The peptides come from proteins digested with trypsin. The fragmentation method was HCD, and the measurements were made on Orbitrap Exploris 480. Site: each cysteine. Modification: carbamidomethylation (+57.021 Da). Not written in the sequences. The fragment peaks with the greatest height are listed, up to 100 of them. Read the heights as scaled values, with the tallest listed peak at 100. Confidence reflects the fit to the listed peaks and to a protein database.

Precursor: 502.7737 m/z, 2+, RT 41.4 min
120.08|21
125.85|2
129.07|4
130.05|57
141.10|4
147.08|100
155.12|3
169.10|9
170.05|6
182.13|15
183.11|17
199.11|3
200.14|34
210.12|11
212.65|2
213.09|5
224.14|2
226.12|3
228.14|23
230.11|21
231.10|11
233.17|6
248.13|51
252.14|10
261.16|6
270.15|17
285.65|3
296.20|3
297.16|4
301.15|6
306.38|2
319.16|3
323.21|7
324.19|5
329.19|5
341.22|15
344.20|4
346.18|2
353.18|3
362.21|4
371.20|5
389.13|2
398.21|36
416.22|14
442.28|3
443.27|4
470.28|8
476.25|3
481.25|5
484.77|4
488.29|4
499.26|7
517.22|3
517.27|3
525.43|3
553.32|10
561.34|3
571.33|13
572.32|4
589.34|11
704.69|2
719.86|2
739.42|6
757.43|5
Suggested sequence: QVLFTPATQ
Confidence: high, 99%
PTMs: none; Formula: C46H73N11O14; Calculated mass: 1003.5338 Da; Precursor error: -1.0 ppm; Explained intensity: 82%; Neutral mass: 1003.533 Da; Specificity: one end was not made by the enzyme; Residues the ladder does not order: Q1-V2
Peak identities: [(120.08, "imm F"), (129.07, "y1-H2O"), (130.05, "y1-NH3"), (141.10, "int(PA-CO)"), (147.08, "y1"), (169.10, "int(PA)"), (199.11, "int(TP)"), (200.14, "a2"), (210.12, "b2-H2O"), (228.14, "b2"), (230.11, "y2-H2O"), (231.10, "y2-NH3"), (233.17, "int(LF-CO)"), (248.13, "y2"), (252.14, "int(TPA-H2O)"), (261.16, "int(LF)"), (270.15, "int(TPA)"), (301.15, "y3-H2O"), (319.16, "y3"), (323.21, "b3-H2O"), (324.19, "b3-NH3"), (341.22, "b3"), (344.20, "int(LFT-H2O)"), (362.21, "int(LFT)"), (371.20, "int(TPAT)"), (398.21, "y4-H2O"), (416.22, "y4"), (470.28, "b4-H2O"), (488.29, "b4"), (499.26, "y5-H2O"), (517.27, "y5"), (561.34, "a5"), (571.33, "b5-H2O"), (589.34, "b5"), (739.42, "b7-H2O"), (757.43, "b7")]